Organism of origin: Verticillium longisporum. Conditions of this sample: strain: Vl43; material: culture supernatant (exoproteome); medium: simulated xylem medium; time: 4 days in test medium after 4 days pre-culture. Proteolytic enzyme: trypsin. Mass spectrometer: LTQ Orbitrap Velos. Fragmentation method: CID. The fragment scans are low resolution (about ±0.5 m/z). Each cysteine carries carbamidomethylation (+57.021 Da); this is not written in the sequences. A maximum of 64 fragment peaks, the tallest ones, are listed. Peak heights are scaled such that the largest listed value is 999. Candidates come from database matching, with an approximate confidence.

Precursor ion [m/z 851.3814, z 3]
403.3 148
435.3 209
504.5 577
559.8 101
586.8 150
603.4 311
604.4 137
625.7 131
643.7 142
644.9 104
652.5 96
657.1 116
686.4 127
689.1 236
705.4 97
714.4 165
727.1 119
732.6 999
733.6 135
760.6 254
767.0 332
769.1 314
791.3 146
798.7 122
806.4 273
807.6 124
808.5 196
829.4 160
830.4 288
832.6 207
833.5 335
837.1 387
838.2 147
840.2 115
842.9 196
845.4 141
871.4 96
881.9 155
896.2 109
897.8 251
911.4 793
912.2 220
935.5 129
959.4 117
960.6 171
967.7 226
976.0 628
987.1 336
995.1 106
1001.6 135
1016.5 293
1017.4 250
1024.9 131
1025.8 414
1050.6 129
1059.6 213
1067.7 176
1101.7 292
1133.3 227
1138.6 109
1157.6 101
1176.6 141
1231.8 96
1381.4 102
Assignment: AHLNEPEFYM(ox)QCGNIEVTNGGR
Estimated confidence: 99%
Competing matches: none in contention
Modifications: oxidation on M10 | Elemental formula: C107H162N32O37S2 | Theoretical neutral mass: 2551.1220 Da | Mass error: +0.1 ppm | Matched intensity: 31% | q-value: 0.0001 | Order taken from the database: A1-E7, F8-Y9, M10-Q11, G13-I15, N19-R22
Ion assignments:
403.3 148 y4
435.3 209 ?
504.5 577 y5
559.8 101 ?
586.8 150 ?
603.4 311 y6
604.4 137 y6 13C
625.7 131 ?
643.7 142 ?
644.9 104 ?
652.5 96 ?
657.1 116 ?
686.4 127 ?
689.1 236 b11^2
705.4 97 ?
714.4 165 ?
727.1 119 ?
732.6 999 y7
733.6 135 y7 13C
760.6 254 ?
767.0 332 ?
769.1 314 b12^2
791.3 146 ?
798.7 122 ?
806.4 273 ?
807.6 124 ?
808.5 196 ?
829.4 160 ?
830.4 288 ?
832.6 207 ?
833.5 335 ?
837.1 387 ?
838.2 147 ?
840.2 115 ?
842.9 196 ?
845.4 141 ?
871.4 96 ?
881.9 155 y15^2
896.2 109 ?
897.8 251 ?
911.4 793 b15^2
912.2 220 ?
935.5 129 ?
959.4 117 ?
960.6 171 ?
967.7 226 ?
976.0 628 ?
987.1 336 ?
995.1 106 ?
1001.6 135 ?
1016.5 293 ?
1017.4 250 ?
1024.9 131 ?
1025.8 414 ?
1050.6 129 ?
1059.6 213 ?
1067.7 176 ?
1101.7 292 b9
1133.3 227 ?
1138.6 109 ?
1157.6 101 ?
1176.6 141 y11
1231.8 96 b10-NH3
1381.4 102 ?